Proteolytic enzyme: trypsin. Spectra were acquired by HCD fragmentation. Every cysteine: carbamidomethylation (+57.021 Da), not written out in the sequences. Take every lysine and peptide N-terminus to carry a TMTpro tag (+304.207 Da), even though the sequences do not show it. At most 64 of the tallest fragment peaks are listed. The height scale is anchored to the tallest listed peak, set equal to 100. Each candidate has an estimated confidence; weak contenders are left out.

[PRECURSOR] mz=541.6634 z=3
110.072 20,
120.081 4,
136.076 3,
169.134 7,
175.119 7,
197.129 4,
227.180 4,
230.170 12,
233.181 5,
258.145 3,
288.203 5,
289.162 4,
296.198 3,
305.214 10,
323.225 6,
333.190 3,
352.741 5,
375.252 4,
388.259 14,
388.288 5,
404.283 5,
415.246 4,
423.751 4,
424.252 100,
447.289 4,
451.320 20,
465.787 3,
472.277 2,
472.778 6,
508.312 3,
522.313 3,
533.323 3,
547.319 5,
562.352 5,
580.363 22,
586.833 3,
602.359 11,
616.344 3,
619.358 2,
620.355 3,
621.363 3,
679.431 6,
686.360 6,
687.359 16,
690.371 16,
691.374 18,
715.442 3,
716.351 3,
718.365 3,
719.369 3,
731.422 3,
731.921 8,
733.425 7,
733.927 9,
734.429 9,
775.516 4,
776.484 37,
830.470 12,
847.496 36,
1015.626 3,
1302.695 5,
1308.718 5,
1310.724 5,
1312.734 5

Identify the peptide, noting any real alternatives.
RGTLDPVEK
Conf.: 98%
Alternatives: none in contention

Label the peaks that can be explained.
169.134 = internal PV-CO, 197.129 = internal PV, 305.214 = intact tag, 415.246 = b5-H2O++, 424.252 = b5++, 451.320 = y1, 472.778 = b6++, 522.313 = b7++, 562.352 = y2-H2O, 580.363 = y2, 586.833 = b8++, 602.359 = b3-NH3, 679.431 = y3, 715.442 = b4-NH3, 776.484 = y4, 830.470 = b5-NH3, 847.496 = b5

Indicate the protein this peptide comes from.
Heat shock cognate 71 kDa protein (HSPA8, P11142, Homo sapiens), residues 311 to 319.

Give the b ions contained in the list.
b5, b6, b7 and b8.

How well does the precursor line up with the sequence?
The calculated m/z equals 541.6622; accordingly, the error equals +2.2 ppm.